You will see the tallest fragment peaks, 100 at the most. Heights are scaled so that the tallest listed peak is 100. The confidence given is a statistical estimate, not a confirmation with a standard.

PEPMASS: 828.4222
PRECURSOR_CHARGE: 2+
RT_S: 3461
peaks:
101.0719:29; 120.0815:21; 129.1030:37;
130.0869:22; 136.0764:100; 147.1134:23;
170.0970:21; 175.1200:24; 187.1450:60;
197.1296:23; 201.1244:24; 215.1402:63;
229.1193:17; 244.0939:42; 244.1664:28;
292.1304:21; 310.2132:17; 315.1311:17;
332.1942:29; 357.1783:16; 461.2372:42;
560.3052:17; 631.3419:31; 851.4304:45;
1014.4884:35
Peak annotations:
* 147.1134 = y1
* 332.1942 = y3
* 461.2372 = y4
* 560.3052 = y5
* 631.3419 = y6
* 851.4304 = y8
* 1014.4884 = y9
* 215.1402 = b2
* 129.1030 = y1-H2O
* 130.0869 = y1-NH3
* 201.1244 = y2-NH3
* 197.1296 = b2-H2O
* 310.2132 = b3-H2O
* 187.1450 = a2
* 229.1193 = int LD
* 244.0939 = int DQ
* 292.1304 = int AYG
* 315.1311 = int DQA
* 357.1783 = int LDQ
* 101.0719 = imm. Q
* 136.0764 = imm. Y
Proposed peptides:
1) LTLDQAYGYAVENAK (confidence 99%)
Molecular formula: C74H114N18O25
Calculated monoisotopic mass: 1654.8203 Da
Backbone bonds with an ion: 8 of 14
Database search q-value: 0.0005
Protein: Tryptophan--tRNA ligase, cytoplasmic (WARS1, A0A9L0R368)
Observed mass: 1654.830 Da
Cleavage: one end was not made by the enzyme
Residues the ladder does not order: L1-T2, L3-A6, G8-Y9, N13-A14

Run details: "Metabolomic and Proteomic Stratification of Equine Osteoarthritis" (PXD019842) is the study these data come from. The biological material was derived from Equus caballus. Sample conditions: material: synovial fluid; extract: ProteoMiner depleted. Protease: trypsin. The spectra were recorded on Q Exactive.